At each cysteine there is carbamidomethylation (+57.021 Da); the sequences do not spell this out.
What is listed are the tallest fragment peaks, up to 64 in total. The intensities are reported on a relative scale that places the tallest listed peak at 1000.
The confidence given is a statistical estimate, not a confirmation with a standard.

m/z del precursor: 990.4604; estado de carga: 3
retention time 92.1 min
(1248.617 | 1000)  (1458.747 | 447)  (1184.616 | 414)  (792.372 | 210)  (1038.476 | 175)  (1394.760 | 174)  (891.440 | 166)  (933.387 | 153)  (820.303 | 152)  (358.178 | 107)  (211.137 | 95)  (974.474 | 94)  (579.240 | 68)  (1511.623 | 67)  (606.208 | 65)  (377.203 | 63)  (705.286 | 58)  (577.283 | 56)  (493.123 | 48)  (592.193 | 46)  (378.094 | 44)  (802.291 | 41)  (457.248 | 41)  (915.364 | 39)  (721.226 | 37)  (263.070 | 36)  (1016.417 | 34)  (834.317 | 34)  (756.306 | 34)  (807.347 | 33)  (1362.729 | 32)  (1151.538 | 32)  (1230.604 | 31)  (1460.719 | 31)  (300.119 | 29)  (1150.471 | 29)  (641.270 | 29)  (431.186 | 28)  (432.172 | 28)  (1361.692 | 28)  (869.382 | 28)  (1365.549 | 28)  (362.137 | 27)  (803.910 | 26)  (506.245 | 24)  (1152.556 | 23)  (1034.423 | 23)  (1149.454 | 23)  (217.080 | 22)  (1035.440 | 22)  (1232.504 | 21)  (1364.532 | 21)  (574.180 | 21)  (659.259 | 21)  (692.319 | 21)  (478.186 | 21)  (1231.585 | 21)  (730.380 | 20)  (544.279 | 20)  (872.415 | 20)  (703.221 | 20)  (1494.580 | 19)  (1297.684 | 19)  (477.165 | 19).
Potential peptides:
- VDM[Oxidation]DDLDITDTNFPLPLM[Oxidation]VSQAETEK (0.99)
Theoretical neutral mass: 2968.3569 Da
Source protein: FAD-binding domain-containing protein (SMACR_02762, A0A8S8ZFP4)
Organism: Sordaria macrospora
Order taken from the database: V1-M3, L6-D7, T11-F13, P16-L17, S20-Q21, T24-K26
Peak annotations:
217.08	int(TD)
263.07	int(DM[Oxidation])
358.18	int(PLM[Oxidation])
362.14	b3+
377.20	y3+
378.09	int(DM[Oxidation]D)
432.17	int(TDTN)
457.25	int(PLM[Oxidation]V)
477.17	b4+
493.12	int(DM[Oxidation]DD)
506.25	y4+
544.28	int(PLM[Oxidation]VS)
574.18	b5-H2O+
577.28	y5+
592.19	b5+
756.31	b7-CH4SO+
792.37	y7+
802.29	b7-H2O+
820.30	b7+
869.38	b8-CH4SO+
891.44	y8+
933.39	b8+
974.47	y9-CH4SO+
1016.42	b9-H2O+
1034.42	b9+
1038.48	y9+
1149.45	b10+
1184.62	y11-CH4SO+
1230.60	y11-H2O+
1231.59	y11-NH3+
1232.50	b11-H2O+
1248.62	y11+
1361.69	y12+
1394.76	y13-CH4SO+
1458.75	y13+
1494.58	b13-NH3+
1511.62	b13+

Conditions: This one is from Sordaria macrospora. Experimental condition: strain: R19027 (wild type); genotype: wild type; genome: PRJNA391581; material: mycelium; time: 7 days; medium: BMM liquid medium; method: trypsin digestion, pH 8. The protease used was trypsin.